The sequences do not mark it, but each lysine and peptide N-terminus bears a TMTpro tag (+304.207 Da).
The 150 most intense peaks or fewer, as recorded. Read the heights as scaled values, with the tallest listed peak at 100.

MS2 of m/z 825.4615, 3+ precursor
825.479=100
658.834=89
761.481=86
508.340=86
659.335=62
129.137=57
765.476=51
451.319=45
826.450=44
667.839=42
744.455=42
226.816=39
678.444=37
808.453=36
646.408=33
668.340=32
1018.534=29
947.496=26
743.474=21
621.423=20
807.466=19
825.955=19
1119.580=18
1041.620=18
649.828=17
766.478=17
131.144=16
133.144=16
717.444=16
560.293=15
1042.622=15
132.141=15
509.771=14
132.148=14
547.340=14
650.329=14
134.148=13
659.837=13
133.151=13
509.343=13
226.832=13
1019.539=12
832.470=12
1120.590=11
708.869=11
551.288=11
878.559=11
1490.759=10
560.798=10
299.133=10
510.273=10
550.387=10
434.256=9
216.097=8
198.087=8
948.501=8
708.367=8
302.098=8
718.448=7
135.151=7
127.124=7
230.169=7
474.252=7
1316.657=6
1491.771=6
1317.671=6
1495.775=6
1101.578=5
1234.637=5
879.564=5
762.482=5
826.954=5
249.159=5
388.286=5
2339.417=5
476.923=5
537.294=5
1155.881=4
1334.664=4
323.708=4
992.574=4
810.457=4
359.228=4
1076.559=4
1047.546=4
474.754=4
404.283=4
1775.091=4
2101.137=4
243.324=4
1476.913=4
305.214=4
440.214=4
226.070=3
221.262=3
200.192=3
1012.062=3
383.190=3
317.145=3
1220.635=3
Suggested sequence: ELVADDATNTVYISGIGK (99%)
Modified residues: only the fixed ones; Molecular formula: C97[13C]14H182N22[15N]4O36; Theoretical neutral mass: 2473.3561 Da; Error: +2.6 ppm; Precursor neutral mass: 2473.363 Da; Order taken from the database: N9-T10
Explained peaks:
* 127.124 = tag reporter
* 129.137 = tag reporter
* 131.144 = tag reporter
* 132.141 = tag reporter
* 132.148 = tag reporter
* 133.144 = tag reporter
* 133.151 = tag reporter
* 134.148 = tag reporter
* 135.151 = tag reporter
* 198.087 = internal-TN-H2O
* 216.097 = internal-TN
* 299.133 = internal-TNT-H2O
* 302.098 = internal-ADD
* 305.214 = whole tag
* 317.145 = internal-TNT
* 434.256 = b1
* 451.319 = y1
* 508.340 = y2
* 509.343 = y2 13C
* 547.340 = b2
* 621.423 = y3
* 646.408 = b3
* 678.444 = y4
* 717.444 = b4
* 718.448 = b4 13C
* 765.476 = y5
* 766.478 = y5 13C
* 832.470 = b5
* 878.559 = y6
* 879.564 = y6 13C
* 947.496 = b6
* 948.501 = b6 13C
* 1018.534 = b7
* 1019.539 = b7 13C
* 1041.620 = y7
* 1042.622 = y7 13C
* 1101.578 = b8-H2O
* 1119.580 = b8
* 1120.590 = b8 13C
* 1316.657 = b10-H2O
* 1317.671 = b10-H2O 13C
* 1334.664 = b10

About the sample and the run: The digesting enzyme was trypsin. Which instrument? Orbitrap Fusion Lumos.